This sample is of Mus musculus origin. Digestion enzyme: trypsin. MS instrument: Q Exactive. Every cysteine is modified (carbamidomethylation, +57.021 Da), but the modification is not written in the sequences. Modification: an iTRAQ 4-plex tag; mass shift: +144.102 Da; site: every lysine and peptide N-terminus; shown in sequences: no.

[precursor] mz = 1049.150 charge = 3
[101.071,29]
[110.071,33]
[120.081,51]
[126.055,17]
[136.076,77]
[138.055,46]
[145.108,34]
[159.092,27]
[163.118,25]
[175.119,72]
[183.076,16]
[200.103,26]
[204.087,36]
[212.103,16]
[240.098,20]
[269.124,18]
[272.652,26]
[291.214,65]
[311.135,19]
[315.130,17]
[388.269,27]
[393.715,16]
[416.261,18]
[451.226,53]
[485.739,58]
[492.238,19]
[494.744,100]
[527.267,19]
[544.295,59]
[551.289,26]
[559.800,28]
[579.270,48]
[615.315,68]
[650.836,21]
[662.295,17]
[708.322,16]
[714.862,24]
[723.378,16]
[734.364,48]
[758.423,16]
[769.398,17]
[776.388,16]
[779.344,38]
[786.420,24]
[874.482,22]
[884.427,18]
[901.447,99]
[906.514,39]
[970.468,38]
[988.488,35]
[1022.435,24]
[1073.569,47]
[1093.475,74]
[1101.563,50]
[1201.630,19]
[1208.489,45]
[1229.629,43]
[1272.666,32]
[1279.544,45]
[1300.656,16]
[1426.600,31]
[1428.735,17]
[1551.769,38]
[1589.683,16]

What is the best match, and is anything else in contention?
RQDLEDSLQAQQYFADANEAESWMR
Confidence: confident
Runners-up: none

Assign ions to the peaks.
imm(Q) at 101.071 | imm(F) at 120.081 | imm(Y) at 136.076 | whole tag at 145.108 | imm(W) at 159.092 | y_1+ at 175.119 | internal-QA at 200.103 | b_3++ at 272.652 | internal-ANE at 315.130 | b_5++ at 393.715 | b_6++ at 451.226 | b_7-H2O++ at 485.739 | y_3+ at 492.238 | b_7++ at 494.744 | b_3-NH3+ at 527.267 | b_3+ at 544.295 | b_8++ at 551.289 | y_4+ at 579.270 | b_9++ at 615.315 | b_10++ at 650.836 | y_5+ at 708.322 | b_11++ at 714.862 | a_5+ at 758.423 | b_5-NH3+ at 769.398 | y_6+ at 779.344 | b_5+ at 786.420 | b_6-NH3+ at 884.427 | b_6+ at 901.447 | b_7-H2O+ at 970.468 | b_7+ at 988.488 | y_8+ at 1022.435 | a_8+ at 1073.569 | y_9+ at 1093.475 | b_8+ at 1101.563 | a_9+ at 1201.630 | y_10+ at 1208.489 | b_9+ at 1229.629 | a_10+ at 1272.666 | y_11+ at 1279.544 | b_10+ at 1300.656 | y_12+ at 1426.600 | b_11+ at 1428.735 | y_13+ at 1589.683